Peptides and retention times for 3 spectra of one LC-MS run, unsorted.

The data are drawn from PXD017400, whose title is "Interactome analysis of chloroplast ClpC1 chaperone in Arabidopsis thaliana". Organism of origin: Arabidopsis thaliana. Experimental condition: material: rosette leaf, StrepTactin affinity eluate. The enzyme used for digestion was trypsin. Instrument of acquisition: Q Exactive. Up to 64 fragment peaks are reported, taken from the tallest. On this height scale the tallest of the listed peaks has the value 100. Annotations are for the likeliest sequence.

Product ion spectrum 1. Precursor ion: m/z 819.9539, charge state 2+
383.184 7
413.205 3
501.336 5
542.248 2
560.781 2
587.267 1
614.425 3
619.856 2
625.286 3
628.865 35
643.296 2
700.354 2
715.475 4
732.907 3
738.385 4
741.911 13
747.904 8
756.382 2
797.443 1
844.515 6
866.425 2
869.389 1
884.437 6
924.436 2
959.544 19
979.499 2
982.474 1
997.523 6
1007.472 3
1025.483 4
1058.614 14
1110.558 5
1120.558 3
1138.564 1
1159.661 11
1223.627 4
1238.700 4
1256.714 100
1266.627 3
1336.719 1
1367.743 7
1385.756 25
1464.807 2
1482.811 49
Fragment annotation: 614.43 -> y5, 715.48 -> y6 +T, 844.52 -> y7 +E, 959.54 -> y8 +D, 1058.61 -> y9 +V, 1159.66 -> y10 +T, 1256.71 -> y11 +P, 628.87 -> y11^2, 1385.76 -> y12 +E, 1482.81 -> y13 +P, 741.91 -> y13^2, 924.44 -> b8, 1025.48 -> b9 +T, 1138.56 -> b10 +I, 1266.63 -> b11 +Q, 1238.70 -> y11-H2O, 619.86 -> y11-H2O^2, 1367.74 -> y12-H2O, 1464.81 -> y13-H2O, 732.91 -> y13-H2O^2, 1007.47 -> b9-H2O, 1120.56 -> b10-H2O, 413.21 -> int(PTVD), 542.25 -> int(PTVDE), 643.30 -> int(PTVDET)
Best candidate: (+57.02)-VPEPTVDETIQILK
Posterior probability: 85%
RT: 34.8 min

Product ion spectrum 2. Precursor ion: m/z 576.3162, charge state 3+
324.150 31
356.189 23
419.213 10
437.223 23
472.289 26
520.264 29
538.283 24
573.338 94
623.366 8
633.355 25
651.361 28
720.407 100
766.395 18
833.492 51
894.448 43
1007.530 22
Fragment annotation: 472.29 -> y4, 573.34 -> y5 +T, 720.41 -> y6 +F, 833.49 -> y7 +L, 324.15 -> b2 +HW, 437.22 -> b3 +I, 538.28 -> b4 +T, 651.36 -> b5 +I, 766.40 -> b6 +N(+0.98), 894.45 -> b7 +Q, 1007.53 -> b8 +L, 356.19 -> y3-NH3, 419.21 -> b3-H2O, 520.26 -> b4-H2O, 633.36 -> b5-H2O, 623.37 -> a5
Best candidate: HWITIN(+0.98)QLFTVPTR
Posterior probability: 98%
RT: 38.5 min

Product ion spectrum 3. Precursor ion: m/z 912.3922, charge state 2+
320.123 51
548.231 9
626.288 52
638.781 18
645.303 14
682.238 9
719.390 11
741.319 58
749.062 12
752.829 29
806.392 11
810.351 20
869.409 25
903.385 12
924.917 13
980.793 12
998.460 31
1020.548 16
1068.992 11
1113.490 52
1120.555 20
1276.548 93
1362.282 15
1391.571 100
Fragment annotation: 626.29 -> y5, 741.32 -> y6 +D, 869.41 -> y7 +K, 998.46 -> y8 +E, 1113.49 -> y9 +D, 1276.55 -> y10 +Y, 638.78 -> y10^2, 1391.57 -> y11 +D, 752.83 -> y12^2 +L, 810.35 -> y13^2 +D, 320.12 -> b3 +GFD, 548.23 -> b5 +LD, 903.39 -> precursor-H2O^2
Best candidate: GFDLDYDEKDSSYNR
Posterior probability: 99%
RT: 29.7 min